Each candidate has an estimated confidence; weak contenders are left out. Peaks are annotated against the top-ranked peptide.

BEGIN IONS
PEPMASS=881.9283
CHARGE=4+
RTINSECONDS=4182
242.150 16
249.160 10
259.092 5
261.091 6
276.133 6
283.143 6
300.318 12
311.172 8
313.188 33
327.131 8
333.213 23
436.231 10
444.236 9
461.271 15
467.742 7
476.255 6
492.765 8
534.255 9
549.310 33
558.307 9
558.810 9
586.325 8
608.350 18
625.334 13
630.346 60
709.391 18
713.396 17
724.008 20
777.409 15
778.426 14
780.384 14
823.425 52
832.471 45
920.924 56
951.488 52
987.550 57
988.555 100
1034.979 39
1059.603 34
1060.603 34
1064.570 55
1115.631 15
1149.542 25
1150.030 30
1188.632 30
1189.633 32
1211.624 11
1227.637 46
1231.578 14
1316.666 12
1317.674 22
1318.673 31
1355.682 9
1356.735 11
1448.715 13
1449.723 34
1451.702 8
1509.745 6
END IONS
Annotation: y3 333.213, y4 461.271, y5 608.350, y6 709.391, y7 823.425, y8 951.488, y8^2 476.255, y9 1064.570, y10 1227.637, y11 1355.682, b4 436.231, b5 549.310, b11^2 625.334, b13 1509.745, b16^2 920.924, b18^2 1034.979, b19^3 724.008, b20^2 1149.542, y8-NH3^2 467.742
Proposed peptide: HALNLSQEKVEMEDSELDTQYLQNTFQVSK (prob. 99%)
Chemical formula: C151H238N40O55S
Precursor error: +1.8 ppm
Matched intensity: 38%
Protein's organism: Mus musculus

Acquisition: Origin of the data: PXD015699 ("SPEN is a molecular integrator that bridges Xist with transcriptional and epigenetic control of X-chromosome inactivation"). The sample was prepared from Mus musculus. Protease for the digest: trypsin. Fragmentation was carried out by HCD, with Q Exactive HF-X as the instrument.